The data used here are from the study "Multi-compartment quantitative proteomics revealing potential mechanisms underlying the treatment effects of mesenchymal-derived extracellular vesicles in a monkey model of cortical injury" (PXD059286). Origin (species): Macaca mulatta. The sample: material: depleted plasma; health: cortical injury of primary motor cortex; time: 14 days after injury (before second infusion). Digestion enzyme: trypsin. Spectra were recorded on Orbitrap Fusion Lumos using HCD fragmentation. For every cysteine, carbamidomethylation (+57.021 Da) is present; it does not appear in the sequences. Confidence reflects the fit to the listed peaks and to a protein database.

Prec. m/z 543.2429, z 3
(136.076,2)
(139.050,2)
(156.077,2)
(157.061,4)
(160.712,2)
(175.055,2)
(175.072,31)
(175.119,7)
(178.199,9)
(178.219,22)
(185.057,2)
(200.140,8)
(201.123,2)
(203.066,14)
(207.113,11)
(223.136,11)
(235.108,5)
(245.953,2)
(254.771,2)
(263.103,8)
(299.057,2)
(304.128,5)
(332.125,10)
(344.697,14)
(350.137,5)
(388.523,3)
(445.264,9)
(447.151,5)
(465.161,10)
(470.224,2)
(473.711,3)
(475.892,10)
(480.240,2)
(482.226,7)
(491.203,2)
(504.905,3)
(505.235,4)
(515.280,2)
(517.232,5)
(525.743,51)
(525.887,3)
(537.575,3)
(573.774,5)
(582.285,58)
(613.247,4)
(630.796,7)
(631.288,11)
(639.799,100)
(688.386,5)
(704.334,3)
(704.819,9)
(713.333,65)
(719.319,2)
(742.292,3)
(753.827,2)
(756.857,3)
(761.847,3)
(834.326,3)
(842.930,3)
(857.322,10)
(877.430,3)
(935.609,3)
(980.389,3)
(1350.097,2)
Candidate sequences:
1) DSFDISCDKDNRR - firm
Molecular formula: C64H102N22O26S
Backbone bonds with an ion: 9 of 12
Observed mass: 1626.707 Da
Fragment ions: 175.072 is a2, 175.119 is y1, 185.057 is b2-H2O, 201.123 is internal IS, 203.066 is b2, 207.113 is internal SF-CO, 223.136 is y3^2, 235.108 is internal SF, 263.103 is internal FD, 332.125 is b3-H2O, 344.697 is y5^2, 350.137 is b3, 445.264 is y3, 447.151 is b4-H2O, 465.161 is b4, 473.711 is y7-NH3^2, 475.892 is y11^3, 482.226 is y7^2, 504.905 is y12^3, 505.235 is y12^3 13C, 517.232 is y8-NH3^2, 525.743 is y8^2, 573.774 is y9-NH3^2, 582.285 is y9^2, 630.796 is y10-H2O^2, 631.288 is y10-NH3^2, 639.799 is y10^2, 688.386 is y5, 704.334 is y11-H2O^2, 704.819 is y11-NH3^2, 713.333 is y11^2